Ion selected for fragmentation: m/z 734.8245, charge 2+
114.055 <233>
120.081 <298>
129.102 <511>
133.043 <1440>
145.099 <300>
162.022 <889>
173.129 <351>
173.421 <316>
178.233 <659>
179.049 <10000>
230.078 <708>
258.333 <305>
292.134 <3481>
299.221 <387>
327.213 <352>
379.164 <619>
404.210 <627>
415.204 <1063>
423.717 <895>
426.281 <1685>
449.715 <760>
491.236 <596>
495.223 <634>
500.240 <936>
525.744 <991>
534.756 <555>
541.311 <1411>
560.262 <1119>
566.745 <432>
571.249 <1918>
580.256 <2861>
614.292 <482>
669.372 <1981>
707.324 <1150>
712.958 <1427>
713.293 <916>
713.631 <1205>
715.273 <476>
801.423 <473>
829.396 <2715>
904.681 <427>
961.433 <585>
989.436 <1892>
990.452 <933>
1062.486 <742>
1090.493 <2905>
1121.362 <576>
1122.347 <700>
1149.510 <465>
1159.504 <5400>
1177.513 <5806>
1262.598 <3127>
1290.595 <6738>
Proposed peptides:
1) RGIVDQC[Carbamidomethyl]C[Carbamidomethyl]TSIC[Carbamidomethyl] | 0.99
PTMs: carbamidomethylation on C7, carbamidomethylation on C8 and carbamidomethylation on C12; Chemical formula: C56H97N19O21S3; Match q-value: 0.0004; Observed mass: 1467.634 Da; Cleavage: one end was not made by the enzyme
Ions assigned:
- y1, 179.049
- y2, 292.134
- y3, 379.164
- b3, 327.213
- b4, 426.281
- b5, 541.311
- b6, 669.372
- b7, 829.396
- b7^2, 415.204
- b8, 989.436
- b8^2, 495.223
- b9, 1090.493
- b10, 1177.513
- b11, 1290.595
- b10-H2O, 1159.504
- b10-H2O^2, 580.256
- a3, 299.221
- a8, 961.433
- a9, 1062.486
- a10, 1149.510
- a11, 1262.598
- immonium C(cam), 133.043

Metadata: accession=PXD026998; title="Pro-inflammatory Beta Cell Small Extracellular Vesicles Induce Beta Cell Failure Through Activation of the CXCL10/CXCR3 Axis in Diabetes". The material is from Mus musculus. Digestion of the proteins employed trypsin. Run on Orbitrap Fusion Lumos, fragmented with HCD.